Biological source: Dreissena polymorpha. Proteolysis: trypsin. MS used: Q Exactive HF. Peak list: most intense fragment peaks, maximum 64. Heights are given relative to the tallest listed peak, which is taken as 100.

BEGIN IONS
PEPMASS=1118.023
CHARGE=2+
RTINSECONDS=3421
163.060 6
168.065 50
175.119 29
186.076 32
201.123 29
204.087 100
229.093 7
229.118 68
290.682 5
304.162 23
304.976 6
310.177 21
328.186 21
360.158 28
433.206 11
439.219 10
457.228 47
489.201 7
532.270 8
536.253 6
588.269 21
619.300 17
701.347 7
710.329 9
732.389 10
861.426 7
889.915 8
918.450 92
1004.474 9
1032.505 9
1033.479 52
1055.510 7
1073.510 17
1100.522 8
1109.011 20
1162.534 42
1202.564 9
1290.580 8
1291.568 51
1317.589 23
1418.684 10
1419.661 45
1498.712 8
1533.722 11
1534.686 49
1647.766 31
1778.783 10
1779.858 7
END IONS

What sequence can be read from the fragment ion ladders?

A neutral mass of 2234.031 Da follows from the precursor at m/z 1118.023 with charge 2+.

y series, read from the C-terminus, beginning at water plus a proton (19.018):
y1 175.119: +156.101 = R
y2 304.162: +129.043 = E
y3 433.206: +129.044 = E
y4 532.270: +99.064 = V
y5 619.300: +87.030 = S
y6 732.389: +113.089 = L/I
y7 861.426: +129.037 = E
y8 918.450: +57.024 = G
y9 1033.479: +115.029 = a mass that would fit D
y10 1162.534: +129.055 = E
y11 1291.568: +129.034 = E
y12 1419.661: +128.093 = K
y13 1534.686: +115.025 = D
y14 1647.766: +113.080 = L/I
Last y -> MH+ (whole peptide): 587.27 = a gap, not read here

Start at 1.007 (a proton) and follow the b series from the N-terminus:
b2 229.118: +228.111 = a gap, perhaps D + L/I, or E + V, or M + P
b3 328.186: +99.068 = V
b4 457.228: +129.042 = E
b5 588.269: +131.041 = M
b6 701.347: +113.078 = L/I
b ion 1073.510: +372.163 = a mass that would fit W + W
b ion 1202.564: +129.054 = E
b ion 1317.589: +115.025 = a mass that would fit D

The steps fix [gap 228.111]VEMLDKEE[gap 115.025]GELSVEER, where a mass stands for residues that they leave open. I and L are not distinguished.

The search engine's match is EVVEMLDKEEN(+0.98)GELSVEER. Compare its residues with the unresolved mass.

Gap 228.111 -> EV (228.111)
Gap 115.025 -> N(+0.98) (115.027)
Peptide mass: 2234.026 Da (calculated).

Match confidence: 99%
Peak labels: 175.12: y1, 201.12: a2, 229.12: b2, 304.16: y2, 310.18: b3-H2O, 328.19: b3, 360.16: int. VEM, 433.21: y3, 439.22: b4-H2O, 457.23: b4, 489.20: int. EMLD, 532.27: y4, 588.27: b5, 619.30: y5, 701.35: b6, 710.33: y12^2+, 732.39: y6, 861.43: y7, 889.92: y15^2+, 918.45: y8, 1033.48: y9, 1055.51: b9-H2O, 1073.51: b9, 1109.01: p-H2O^2+, 1162.53: y10, 1202.56: b10, 1291.57: y11, 1317.59: b11, 1419.66: y12, 1534.69: y13, 1647.77: y14, 1778.78: y15